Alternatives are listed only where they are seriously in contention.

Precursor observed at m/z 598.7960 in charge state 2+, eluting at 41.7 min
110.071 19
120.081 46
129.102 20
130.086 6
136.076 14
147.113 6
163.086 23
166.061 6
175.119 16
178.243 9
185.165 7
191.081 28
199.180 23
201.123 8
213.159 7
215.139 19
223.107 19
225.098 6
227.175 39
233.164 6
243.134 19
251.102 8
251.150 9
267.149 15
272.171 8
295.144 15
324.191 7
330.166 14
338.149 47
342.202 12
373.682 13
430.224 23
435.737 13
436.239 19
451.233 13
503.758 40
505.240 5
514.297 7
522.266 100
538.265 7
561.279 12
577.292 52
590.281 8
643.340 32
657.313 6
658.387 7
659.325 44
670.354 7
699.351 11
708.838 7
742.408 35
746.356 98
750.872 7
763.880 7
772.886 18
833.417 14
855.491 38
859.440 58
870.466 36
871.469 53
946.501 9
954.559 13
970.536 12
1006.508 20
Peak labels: 522.266 is y4 | 746.356 is y6 | 859.440 is y7 | 338.149 is b2 | 120.081 is Imm-F | 659.325 is y5 | 503.758 is y8(2+) | 191.081 is b1 | 430.224 is y7(2+) | 163.086 is a1 | 1006.508 is y8 | 110.071 is Imm-H | 223.107 is internal-SY-28 | 175.119 is y1 | 330.166 is y5(2+) | 136.076 is Imm-Y | 451.233 is b3 | 373.682 is y6(2+) | 201.123 is internal-LS | 590.281 is parent-17(2+) | 251.102 is internal-SY | 538.265 is b4 | 657.313 is b5-18 | 225.098 is internal-SH | 505.240 is y4-17
Ranked matches: {"(+43.01)-FFLSHPSYR": 0.90}
Precursor mass error: +0.0 ppm | Cleavages seen: 6 of 8 | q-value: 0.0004 | Taxon: Homo sapiens | Precursor neutral mass: 1195.577 Da

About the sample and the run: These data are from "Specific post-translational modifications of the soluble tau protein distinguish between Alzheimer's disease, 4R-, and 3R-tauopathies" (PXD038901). Biological source: Homo sapiens. The sample: material: post mortem brain cortex. Proteolysis: trypsin. Acquisition details: instrument Orbitrap Fusion Lumos, fragmentation HCD.